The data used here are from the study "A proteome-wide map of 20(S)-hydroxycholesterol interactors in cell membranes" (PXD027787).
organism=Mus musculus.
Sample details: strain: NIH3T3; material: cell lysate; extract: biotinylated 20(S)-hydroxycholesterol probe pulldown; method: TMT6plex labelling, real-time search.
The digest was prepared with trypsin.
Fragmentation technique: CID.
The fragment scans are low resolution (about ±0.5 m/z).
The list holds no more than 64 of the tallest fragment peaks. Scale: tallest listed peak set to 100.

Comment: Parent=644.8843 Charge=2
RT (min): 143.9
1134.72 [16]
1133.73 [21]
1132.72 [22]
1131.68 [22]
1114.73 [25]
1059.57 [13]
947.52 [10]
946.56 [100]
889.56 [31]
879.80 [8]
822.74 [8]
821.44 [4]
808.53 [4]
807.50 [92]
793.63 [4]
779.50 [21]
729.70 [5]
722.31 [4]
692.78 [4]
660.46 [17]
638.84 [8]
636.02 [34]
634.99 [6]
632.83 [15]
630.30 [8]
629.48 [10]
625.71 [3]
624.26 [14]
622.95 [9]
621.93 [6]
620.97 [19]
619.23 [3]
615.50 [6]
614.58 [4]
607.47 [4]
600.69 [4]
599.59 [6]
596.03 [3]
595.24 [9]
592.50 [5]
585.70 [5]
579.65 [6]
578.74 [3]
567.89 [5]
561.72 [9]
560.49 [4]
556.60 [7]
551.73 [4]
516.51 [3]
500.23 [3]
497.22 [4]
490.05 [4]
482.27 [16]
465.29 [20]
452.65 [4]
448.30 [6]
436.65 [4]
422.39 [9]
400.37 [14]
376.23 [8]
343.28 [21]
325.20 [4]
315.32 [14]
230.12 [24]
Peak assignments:
  482.27 y4
  629.48 y5 +F
  889.56 y7 +PY
  946.56 y8 +G
  343.28 b1 +[TMT6plex]-I
  400.37 b2 +G
  660.46 b4 +PY
  807.50 b5 +F
  1114.73 b8 +PPL
  465.29 y4-NH3
  315.32 a1
  779.50 a5
  636.02 parent-H2O²⁺
  808.53 b5 M+1
  947.52 y8 M+1
Leading candidate: [TMT6plex]-IGPYFPPLR
P(correct): 99%
Mass error: -0.1 ppm
Matched intensity: 53%
Cleavages seen: 5 of 8
Organism: Mus musculus
Neutral mass: 1287.754 Da